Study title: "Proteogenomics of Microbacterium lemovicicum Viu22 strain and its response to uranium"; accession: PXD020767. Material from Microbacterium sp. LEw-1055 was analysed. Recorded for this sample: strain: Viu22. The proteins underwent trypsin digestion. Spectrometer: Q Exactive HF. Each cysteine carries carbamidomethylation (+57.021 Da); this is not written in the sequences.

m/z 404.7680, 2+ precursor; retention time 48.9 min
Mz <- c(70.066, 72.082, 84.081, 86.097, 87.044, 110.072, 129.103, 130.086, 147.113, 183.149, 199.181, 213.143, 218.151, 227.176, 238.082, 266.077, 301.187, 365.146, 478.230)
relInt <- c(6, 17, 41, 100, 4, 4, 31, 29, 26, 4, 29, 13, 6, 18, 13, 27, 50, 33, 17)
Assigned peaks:
ion	m/z
y1 +K	147.11
y3 +PG	301.19
b2 +IL	227.18
y1-H2O	129.10
y1-NH3	130.09
a2	199.18
imm(P)	70.07
imm(K-NH3)	84.08
imm(L/I)	86.10
Sequences that fit: {"ILAPIPGK": "high"}
Mods: none | Elemental formula: C39H69N9O9 | Theoretical neutral mass: 807.5218 Da | Mass error: -0.5 ppm | Intensity explained: 71% | Bonds covered: 3 of 7